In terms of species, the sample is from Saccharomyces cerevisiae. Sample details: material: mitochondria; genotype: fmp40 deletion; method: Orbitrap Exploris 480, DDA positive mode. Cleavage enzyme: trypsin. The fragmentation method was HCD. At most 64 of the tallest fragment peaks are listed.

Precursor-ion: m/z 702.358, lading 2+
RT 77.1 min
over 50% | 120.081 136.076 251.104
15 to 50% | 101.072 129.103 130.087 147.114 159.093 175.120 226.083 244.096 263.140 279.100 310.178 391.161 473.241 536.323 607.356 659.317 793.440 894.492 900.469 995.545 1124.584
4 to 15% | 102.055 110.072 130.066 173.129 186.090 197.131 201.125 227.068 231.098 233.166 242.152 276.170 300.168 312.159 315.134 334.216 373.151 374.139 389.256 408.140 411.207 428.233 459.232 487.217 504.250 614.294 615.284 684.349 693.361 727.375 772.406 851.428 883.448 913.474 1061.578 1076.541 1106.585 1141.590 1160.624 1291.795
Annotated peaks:
- a1, 101.07
- Imm-F, 120.08
- y1-H2O, 129.10
- y1-NH3, 130.09
- Imm-Y, 136.08
- y1, 147.11
- Imm-W, 159.09
- b2-H2O, 226.08
- b2-NH3, 227.07
- IQ internal, 242.15
- b2, 244.10
- y2, 310.18
- b3-H2O, 373.15
- b3-NH3, 374.14
- b3, 391.16
- QLW internal, 428.23
- y3, 473.24
- b4-NH3, 487.22
- b4, 504.25
- b5-H2O, 614.29
- b5-NH3, 615.28
- y4, 659.32
- prec-H2O²⁺, 693.36
- b6-H2O, 727.38
- y5, 772.41
- y6-NH3, 883.45
- y6, 900.47
- b7-H2O, 913.47
- b8-H2O, 1076.54
- y8, 1160.62
Interpretation: QDFIQLWYYK
Probability: 99%
Modified residues: none | Monoisotopic mass: 1402.6921 Da | Bond coverage: 8 of 9 | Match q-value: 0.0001 | Protein: Genetic interactor of prohibitin 7, mitochondrial (GEP7, P53171) | Protein positions: 168-177 | Stretches of unproven order: Q1-D2
Probable second peptide in the scan: DYETTWAFLTR, charge 2, m/z 701.84; its peaks: y1 175.12, y2 276.17, b2 279.10, y3 389.26, b3 408.14, y4 536.32, y5 607.36, y6 793.44, y7 894.49, y9 1124.58